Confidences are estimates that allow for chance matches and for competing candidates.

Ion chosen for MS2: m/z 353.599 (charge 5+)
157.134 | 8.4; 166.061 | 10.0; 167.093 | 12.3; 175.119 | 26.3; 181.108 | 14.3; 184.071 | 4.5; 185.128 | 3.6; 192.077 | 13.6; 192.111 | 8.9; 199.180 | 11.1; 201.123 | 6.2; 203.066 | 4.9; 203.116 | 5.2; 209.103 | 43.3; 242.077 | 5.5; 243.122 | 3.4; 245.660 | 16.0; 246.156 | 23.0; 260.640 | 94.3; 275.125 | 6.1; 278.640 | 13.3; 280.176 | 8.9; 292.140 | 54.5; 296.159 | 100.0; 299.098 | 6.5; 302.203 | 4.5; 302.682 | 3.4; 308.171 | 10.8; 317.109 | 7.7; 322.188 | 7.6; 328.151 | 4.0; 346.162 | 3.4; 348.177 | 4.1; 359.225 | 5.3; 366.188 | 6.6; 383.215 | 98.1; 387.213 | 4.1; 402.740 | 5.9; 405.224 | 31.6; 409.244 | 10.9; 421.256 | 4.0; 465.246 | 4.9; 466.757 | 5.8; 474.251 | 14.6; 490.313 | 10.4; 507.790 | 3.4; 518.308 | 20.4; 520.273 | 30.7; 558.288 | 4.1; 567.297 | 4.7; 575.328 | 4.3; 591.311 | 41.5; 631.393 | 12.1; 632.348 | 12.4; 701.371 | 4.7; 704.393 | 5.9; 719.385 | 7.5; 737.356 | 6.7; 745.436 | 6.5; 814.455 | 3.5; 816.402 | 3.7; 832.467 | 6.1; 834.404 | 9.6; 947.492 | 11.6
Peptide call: LPH(+57.02)IIGGSDLIAHHAR (uncertain, 55%); or (+57.02)-LPHIIGGSDLIAHHAR (outside chance, 20%)
The site of the modification is ambiguous.
Observed mass: 1762.959 Da
Peak assignments (best match): y1 +R = 175.119; y2 +A = 246.156; y3 +H = 383.215; y3++ = 192.111; y4 +H = 520.273; y4++ = 260.640; y5 +A = 591.311; y5++ = 296.159; y6 +I = 704.393; y7++ +L = 409.244; y8++ +D = 466.757; y11++ +GGS = 567.297; b3 +LPH(+57.02) = 405.224; b3++ = 203.116; b4 +I = 518.308; b5 +I = 631.393; b7 +GG = 745.436; b8 +S = 832.467; b9 +D = 947.492; b9++ = 474.251; y3-NH3 = 366.188; y11-H2O++ = 558.288; b3-H2O = 387.213; b8-H2O = 814.455; b9-H2O++ = 465.246; a4 = 490.313; int. IA-CO = 157.134; int. AH-CO = 181.108; int. IA = 185.128; int. SD = 203.066; int. AH = 209.103; int. HH = 275.125; int. H(+57.02)I-CO = 280.176; int. PH(+57.02) = 292.140; int. H(+57.02)I = 308.171; int. GGSD = 317.109; int. IAH = 322.188; int. AHH = 346.162; int. H(+57.02)II = 421.256; int. PH(+57.02)IIG = 575.328; int. PH(+57.02)IIGG = 632.348

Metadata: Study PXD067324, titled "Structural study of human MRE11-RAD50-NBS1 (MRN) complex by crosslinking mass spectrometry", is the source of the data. Source organism: Homo sapiens. Conditions of this sample: material: purified recombinant MRN complex with ATM and DNA; strain: Expi293F (expression host); treatment: BS3 crosslinking with 80 bp dsDNA, ATP and ATM; extract: in-gel trypsin digest. For digestion, trypsin was used. Note that the instrument was Orbitrap Exploris 480. Fragment peaks have been charge-reduced to 1+ wherever their charge could be determined.